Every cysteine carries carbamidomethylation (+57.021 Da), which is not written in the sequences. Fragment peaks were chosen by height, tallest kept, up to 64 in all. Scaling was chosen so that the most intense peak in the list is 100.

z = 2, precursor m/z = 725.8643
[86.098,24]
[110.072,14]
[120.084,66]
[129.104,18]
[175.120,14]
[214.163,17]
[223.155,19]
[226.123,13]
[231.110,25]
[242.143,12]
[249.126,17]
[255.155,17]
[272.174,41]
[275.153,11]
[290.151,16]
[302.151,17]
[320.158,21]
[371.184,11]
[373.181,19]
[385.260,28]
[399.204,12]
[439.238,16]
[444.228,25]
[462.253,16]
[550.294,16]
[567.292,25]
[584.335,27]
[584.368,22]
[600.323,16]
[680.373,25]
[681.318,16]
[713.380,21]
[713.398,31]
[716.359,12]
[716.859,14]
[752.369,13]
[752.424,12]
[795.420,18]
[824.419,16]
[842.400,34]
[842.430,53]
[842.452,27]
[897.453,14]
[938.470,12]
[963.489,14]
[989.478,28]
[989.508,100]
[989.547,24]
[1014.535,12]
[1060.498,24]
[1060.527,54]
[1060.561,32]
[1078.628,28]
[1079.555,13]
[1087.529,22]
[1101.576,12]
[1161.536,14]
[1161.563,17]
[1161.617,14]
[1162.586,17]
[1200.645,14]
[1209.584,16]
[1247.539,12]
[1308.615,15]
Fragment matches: [(175.12, "y1 +R"), (272.17, "y2 +P"), (385.26, "y3 +L"), (713.40, "y6 +EAQ"), (842.43, "y7 +E"), (989.51, "y8 +F"), (290.15, "b3 +AAF"), (824.42, "y7-18"), (373.18, "b4-18"), (444.23, "b5-18"), (1161.56, "b11-18"), (716.86, "precursor-18^2"), (86.10, "immonium L/I")]
Top candidate: AAFTAFEEAQLPR
Confidence: 99%
Modified residues: none; Elemental formula: C66H99N17O20; Intensity explained: 29%; Cleavages seen: 7 of 12; Source protein: Coiled-coil domain-containing protein 124 (CCDC124, Q96CT7); Protein positions: 171-183

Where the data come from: The sample comes from Homo sapiens. Enzyme: trypsin. The instrument in this experiment was TripleTOF 5600.